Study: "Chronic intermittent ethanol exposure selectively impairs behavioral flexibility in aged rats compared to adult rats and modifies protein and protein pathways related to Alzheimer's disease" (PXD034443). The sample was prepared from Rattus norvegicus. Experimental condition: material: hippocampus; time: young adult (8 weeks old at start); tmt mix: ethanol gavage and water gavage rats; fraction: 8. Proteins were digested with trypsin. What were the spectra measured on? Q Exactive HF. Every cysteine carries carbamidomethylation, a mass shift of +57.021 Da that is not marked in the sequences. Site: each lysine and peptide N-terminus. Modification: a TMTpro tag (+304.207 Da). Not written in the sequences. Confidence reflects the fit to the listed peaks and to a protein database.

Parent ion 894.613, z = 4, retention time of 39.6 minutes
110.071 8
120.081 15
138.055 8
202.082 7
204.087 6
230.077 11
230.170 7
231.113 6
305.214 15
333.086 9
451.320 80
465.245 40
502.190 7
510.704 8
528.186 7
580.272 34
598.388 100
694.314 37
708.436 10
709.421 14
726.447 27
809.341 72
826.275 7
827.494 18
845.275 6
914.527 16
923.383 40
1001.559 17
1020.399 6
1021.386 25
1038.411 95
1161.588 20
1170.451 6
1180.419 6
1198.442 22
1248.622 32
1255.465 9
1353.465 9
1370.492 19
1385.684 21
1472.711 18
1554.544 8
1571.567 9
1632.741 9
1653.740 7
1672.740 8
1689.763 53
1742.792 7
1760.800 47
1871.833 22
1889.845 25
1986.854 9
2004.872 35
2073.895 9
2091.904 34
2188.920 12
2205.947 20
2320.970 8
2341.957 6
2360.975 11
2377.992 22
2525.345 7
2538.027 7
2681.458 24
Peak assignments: 451.320 [y1 +K] | 598.388 [y2 +F] | 726.447 [y3 +Q] | 827.494 [y4 +T] | 914.527 [y5 +S] | 1001.559 [y6 +S] | 1161.588 [y7 +C] | 1248.622 [y8 +S] | 1385.684 [y9 +H] | 1472.711 [y10 +S] | 1632.741 [y11 +C] | 1689.763 [y12 +G] | 1760.800 [y13 +A] | 1889.845 [y14 +E] | 2004.872 [y15 +D] | 2091.904 [y16 +S] | 2205.947 [y17 +N] | 2320.970 [y18 +D] | 2377.992 [y19 +G] | 2538.027 [y20 +C] | 465.245 [b1 +C] | 580.272 [b2 +D] | 694.314 [b3 +N] | 809.341 [b4 +D] | 923.383 [b5 +N] | 1038.411 [b6 +D] | 1198.442 [b7 +C] | 1255.465 [b8 +G] | 1370.492 [b9 +D] | 1571.567 [b11 +NS] | 708.436 [y3-H2O] | 709.421 [y3-NH3] | 1672.740 [y12-NH3] | 1742.792 [y13-H2O] | 1871.833 [y14-H2O] | 1986.854 [y15-H2O] | 2073.895 [y16-H2O] | 2188.920 [y17-NH3] | 2360.975 [y19-NH3] | 1020.399 [b6-H2O] | 1021.386 [b6-NH3] | 1353.465 [b9-NH3] | 1554.544 [b11-NH3] | 1170.451 [a7] | 202.082 [int. NS] | 230.077 [int. DN] | 333.086 [int. DCG] | 110.071 [imm(H)] | 120.081 [imm(F)] | 305.214 [intact tag]
Candidate: CDNDNDCGDNSDEAGCSHSCSSTQFK
Match confidence: firm
Alternative assignments: nothing close
Molecular formula: C125[13C]14H213N39[15N]4O59S4 | Monoisotopic mass: 3574.4223 Da | Matched intensity: 92% | Protein match: Prolow-density lipoprotein receptor-related protein 1 (Lrp1, G3V928) | Protein positions: 997-1022 | Observed mass: 3574.423 Da | Order taken from the database: none